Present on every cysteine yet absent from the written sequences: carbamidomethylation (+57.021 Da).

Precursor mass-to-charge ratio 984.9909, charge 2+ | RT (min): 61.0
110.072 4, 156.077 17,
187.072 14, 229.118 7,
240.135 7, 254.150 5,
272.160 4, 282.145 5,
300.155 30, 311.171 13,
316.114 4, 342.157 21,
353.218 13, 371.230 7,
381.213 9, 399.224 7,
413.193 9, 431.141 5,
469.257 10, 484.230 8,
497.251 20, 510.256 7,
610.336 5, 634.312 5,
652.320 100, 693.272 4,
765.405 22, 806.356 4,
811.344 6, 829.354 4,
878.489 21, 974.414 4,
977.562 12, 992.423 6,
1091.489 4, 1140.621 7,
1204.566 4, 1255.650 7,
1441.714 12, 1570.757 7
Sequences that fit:
1. EGLVEGEDYVLLPAAAWH (confidence 99%)
Precursor mass error: +2.2 ppm
Share of listed intensity explained: 93%
Backbone bonds with an ion: 14 of 17
Order not shown by the fragments: E1-G2, G6-E7, P13-A14
Ion assignments:
156.08  y(1)
342.16  y(2)
413.19  y(3)
484.23  y(4)
652.32  y(6)
765.41  y(7)
878.49  y(8)
977.56  y(9)
1140.62  y(10)
1255.65  y(11)
1441.71  y(13)
1570.76  y(14)
187.07  b(2)
300.16  b(3)
399.22  b(4)
829.35  b(8)
992.42  b(9)
1091.49  b(10)
1204.57  b(11)
282.15  b(3)-H2O
381.21  b(4)-H2O
510.26  b(5)-H2O
811.34  b(8)-H2O
974.41  b(9)-H2O
272.16  a(3)
371.23  a(4)
229.12  internal-VE
240.14  internal-PAA
311.17  internal-PAAA
316.11  internal-EGE
353.22  internal-LPAA
431.14  internal-EGED
497.25  internal-PAAAW
110.07  H immonium

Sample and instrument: Source species: Homo sapiens. Fragmentation was carried out by HCD.